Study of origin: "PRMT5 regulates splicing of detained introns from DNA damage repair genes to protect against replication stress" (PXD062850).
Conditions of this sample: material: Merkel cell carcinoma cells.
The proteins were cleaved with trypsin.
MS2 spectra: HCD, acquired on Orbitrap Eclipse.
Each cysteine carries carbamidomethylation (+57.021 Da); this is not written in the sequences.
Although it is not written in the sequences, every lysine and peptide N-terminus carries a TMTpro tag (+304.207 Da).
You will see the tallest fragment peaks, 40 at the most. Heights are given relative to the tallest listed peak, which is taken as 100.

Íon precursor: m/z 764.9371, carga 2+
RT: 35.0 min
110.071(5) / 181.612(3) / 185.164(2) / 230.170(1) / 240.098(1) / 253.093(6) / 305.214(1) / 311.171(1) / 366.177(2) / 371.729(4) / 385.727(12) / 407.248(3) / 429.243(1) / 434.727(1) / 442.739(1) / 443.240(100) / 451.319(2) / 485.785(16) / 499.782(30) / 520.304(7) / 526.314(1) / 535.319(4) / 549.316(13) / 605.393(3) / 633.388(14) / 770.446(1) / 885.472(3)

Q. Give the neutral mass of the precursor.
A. 1527.860 Da, the result of (m/z minus 1.00728) times 2.

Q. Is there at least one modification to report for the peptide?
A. No, there is none to report.

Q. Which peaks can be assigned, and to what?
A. 520.304 [b2], 633.388 [b3], 770.446 [b4], 885.472 [b5], 499.782 [b6²⁺], 549.316 [b7²⁺], 605.393 [a3], 366.177 [internal IHD], 110.071 [imm(H)], 305.214 [whole tag]

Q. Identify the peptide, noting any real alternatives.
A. SQIHDIVLVGGS
P(correct): 0.99

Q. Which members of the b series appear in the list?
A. b2, b3, b4, b5, b6 and b7.

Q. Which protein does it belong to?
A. Heat shock cognate 71 kDa protein (HSPA8, P11142), residues 329 to 340.

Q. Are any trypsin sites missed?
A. No site was missed.